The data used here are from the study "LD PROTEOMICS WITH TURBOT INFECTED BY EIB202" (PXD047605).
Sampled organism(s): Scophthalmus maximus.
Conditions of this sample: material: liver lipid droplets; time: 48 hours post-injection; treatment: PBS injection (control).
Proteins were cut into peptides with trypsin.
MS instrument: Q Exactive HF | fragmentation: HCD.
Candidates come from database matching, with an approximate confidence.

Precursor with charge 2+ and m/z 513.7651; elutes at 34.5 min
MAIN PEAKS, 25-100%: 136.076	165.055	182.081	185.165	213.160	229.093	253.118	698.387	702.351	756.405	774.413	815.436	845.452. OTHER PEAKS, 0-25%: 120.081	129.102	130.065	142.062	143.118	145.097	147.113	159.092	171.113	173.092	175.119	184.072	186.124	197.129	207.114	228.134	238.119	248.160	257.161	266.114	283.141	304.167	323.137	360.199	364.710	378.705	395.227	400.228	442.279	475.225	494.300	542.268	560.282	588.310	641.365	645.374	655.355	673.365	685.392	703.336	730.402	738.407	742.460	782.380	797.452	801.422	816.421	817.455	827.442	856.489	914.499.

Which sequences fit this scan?
  KGSTWLTAY 99%

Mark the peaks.
* 182.081 = y1
* 253.118 = y2
* 186.124 = b2
* 560.282 = b5
* 673.365 = b6
* 774.413 = b7
* 845.452 = b8
* 542.268 = b5-H2O
* 655.355 = b6-H2O
* 756.405 = b7-H2O
* 378.705 = b7-H2O++
* 827.442 = b8-H2O
* 645.374 = a6
* 817.455 = a8
* 136.076 = immonium Y
* 159.092 = immonium W